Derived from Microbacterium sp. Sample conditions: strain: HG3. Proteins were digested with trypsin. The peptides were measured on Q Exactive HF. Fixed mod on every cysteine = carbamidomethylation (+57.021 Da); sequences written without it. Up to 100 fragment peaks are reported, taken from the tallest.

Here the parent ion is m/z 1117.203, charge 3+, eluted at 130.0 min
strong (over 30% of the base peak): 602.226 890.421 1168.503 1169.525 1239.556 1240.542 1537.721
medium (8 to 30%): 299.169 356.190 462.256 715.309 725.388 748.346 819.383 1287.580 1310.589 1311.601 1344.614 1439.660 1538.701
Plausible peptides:
  DGTM(ox)AGAITQDPIGIGAQVVQAAYDAANGDSVEK: 90%
Intensity explained: 84% | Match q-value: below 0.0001 | Measured neutral mass: 3348.587 Da | Residues the ladder does not order: D1-I13, I15-V19, V20-Q21, Y24-D25, N28-D30, S31-K34
Annotation:
m/z 462.256: y4
m/z 748.346: y7
m/z 819.383: y8
m/z 890.421: y9
m/z 1168.503: y11
m/z 1239.556: y12
m/z 1310.589: y13
m/z 1537.721: y15
m/z 1287.580: b13
m/z 1344.614: b14
m/z 602.226: b7-H2O
m/z 715.309: b8-H2O
m/z 1439.660: b15-H2O
m/z 299.169: AQV internal
m/z 356.190: GAQV internal
m/z 1311.601: y13 iso1